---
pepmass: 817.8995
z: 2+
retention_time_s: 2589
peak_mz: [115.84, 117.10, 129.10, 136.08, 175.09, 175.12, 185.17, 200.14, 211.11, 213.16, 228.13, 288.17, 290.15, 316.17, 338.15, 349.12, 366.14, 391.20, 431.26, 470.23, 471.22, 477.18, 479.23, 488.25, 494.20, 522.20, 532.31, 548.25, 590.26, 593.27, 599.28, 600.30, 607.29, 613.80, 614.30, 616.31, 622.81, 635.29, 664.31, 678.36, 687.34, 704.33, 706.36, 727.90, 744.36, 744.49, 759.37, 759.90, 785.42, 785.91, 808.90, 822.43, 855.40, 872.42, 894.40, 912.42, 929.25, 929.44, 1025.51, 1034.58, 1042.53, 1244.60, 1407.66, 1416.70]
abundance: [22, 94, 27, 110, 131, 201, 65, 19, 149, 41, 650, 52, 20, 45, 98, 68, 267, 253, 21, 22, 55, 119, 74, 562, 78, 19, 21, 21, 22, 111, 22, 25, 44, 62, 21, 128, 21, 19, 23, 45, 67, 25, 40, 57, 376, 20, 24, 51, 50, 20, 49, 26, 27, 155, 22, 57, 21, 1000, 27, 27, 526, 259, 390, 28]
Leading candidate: VQYW(ox)LGQGAQPTDR (prob. 90%)
Formula: C72H107N21O23
Mass error: -0.3 ppm
Share of listed intensity explained: 85%
Protein: Small ribosomal subunit protein bS16 (rpsP, A1B8V3)
Location: 59-72
Species: Paracoccus denitrificans
Order taken from the database: V1-Q2
What each peak is: 136.08: imm. Y; 175.12: y1; 200.14: a2; 211.11: b2-NH3; 228.13: b2; 288.17: int(W(ox)L-CO); 290.15: y2; 316.17: int(W(ox)L); 338.15: int(YW(ox)-CO); 366.14: int(YW(ox)); 391.20: b3; 470.23: y4-H2O; 471.22: y4-NH3; 479.23: int(YW(ox)L); 488.25: y4; 494.20: int(QYW(ox)); 593.27: b4; 599.28: y5-NH3; 607.29: int(QYW(ox)L); 613.80: y11-H2O++; 614.30: y11-NH3++; 616.31: y5; 622.81: y11++; 678.36: a5; 687.34: y6; 704.33: y12++; 706.36: b5; 744.36: y7; 759.37: y13-H2O++; 808.90: precursor-H2O++; 855.40: y8-NH3; 872.42: y8; 912.42: y9-NH3; 929.44: y9; 1025.51: y10-NH3; 1042.53: y10; 1244.60: b11; 1407.66: y12

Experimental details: The specimen is from Paracoccus denitrificans SD1. Experimental condition: material: cells. The proteins were cleaved with trypsin. Fragment spectra were generated by HCD and measured on Orbitrap Exploris 480.